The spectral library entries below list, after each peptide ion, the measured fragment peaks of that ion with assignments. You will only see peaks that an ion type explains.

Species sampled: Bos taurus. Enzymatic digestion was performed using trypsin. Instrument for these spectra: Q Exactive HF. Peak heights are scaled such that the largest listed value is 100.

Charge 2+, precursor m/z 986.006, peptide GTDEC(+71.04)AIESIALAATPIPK
244.166 100 y2+
245.077 27 int. DE
454.303 59 y4+
555.350 29 y5+
697.422 46 y7+
810.507 31 y8+
881.547 52 y9+
1081.657 54 y11+
1210.692 93 y12+
1323.781 70 y13+
1394.838 57 y14+
Estimated confidence: 99%

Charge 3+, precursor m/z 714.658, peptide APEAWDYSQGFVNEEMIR
159.092 3 immonium W
169.097 6 b2+
175.119 18 y1+
177.102 9 int. GF-CO
198.086 3 int. SQ-H2O
205.097 5 int. GF
214.119 3 int. VN
216.098 8 int. SQ
226.081 3 int. NE-H2O
227.103 5 int. PE
244.092 4 int. NE
251.102 2 int. YS
271.176 3 y2-NH3+
273.119 3 int. SQG
288.203 9 y2+
298.139 22 b3+
369.177 7 b4+
373.137 5 int. NEE
419.243 17 y3+
484.220 6 int. PEAW
527.263 6 a5+
548.286 25 y4+
555.255 10 b5+
599.244 15 int. PEAWD
602.792 2 y10-H2O++
652.272 4 b6-H2O+
659.322 5 y5-H2O+
670.282 19 b6+
677.328 25 y5+
762.310 4 int. PEAWDY
774.345 15 y6-NH3+
791.370 100 y6+
815.334 2 b7-H2O+
833.342 13 b7+
873.411 7 y7-NH3+
890.438 57 y7+
902.368 9 b8-H2O+
920.378 6 b8+
1037.509 12 y8+
1048.436 4 b9+
1077.500 6 y9-NH3+
1087.441 5 b10-H2O+
1088.434 6 b10-NH3+
1094.527 30 y9+
1105.456 19 b10+
1234.509 2 b11-H2O+
1235.508 3 b11-NH3+
1252.535 5 b11+
Estimated confidence: 99%

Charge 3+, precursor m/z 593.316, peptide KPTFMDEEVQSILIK
129.103 79 y1-H2O+
147.113 100 y1+
187.144 34 y3++
226.155 32 b2+
260.198 39 y2+
314.208 54 int. SIL
373.280 44 y3+
573.395 54 y5+
684.430 37 y6-NH3+
701.455 89 y6+
800.517 40 y7+
849.382 55 b7+
978.422 90 b8+
Estimated confidence: 99%

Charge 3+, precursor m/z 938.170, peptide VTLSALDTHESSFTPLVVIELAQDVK
201.124 25 b2+
246.181 16 y2+
310.212 33 int. PLV
342.200 20 int. VIE
361.207 20 y3+
489.268 22 y4+
560.305 46 y5+
673.389 49 y6+
802.426 68 y7+
850.423 14 b16++
899.955 19 b17++
915.509 79 y8+
920.492 22 b9-H2O+
1014.581 100 y9+
1113.652 58 y10+
1154.564 18 b11+
1223.592 26 b12-H2O+
1323.790 54 y12+
1370.665 16 b13-H2O+
1388.662 23 b13+
1471.716 50 b14-H2O+
1489.723 33 b14+
Estimated confidence: 99%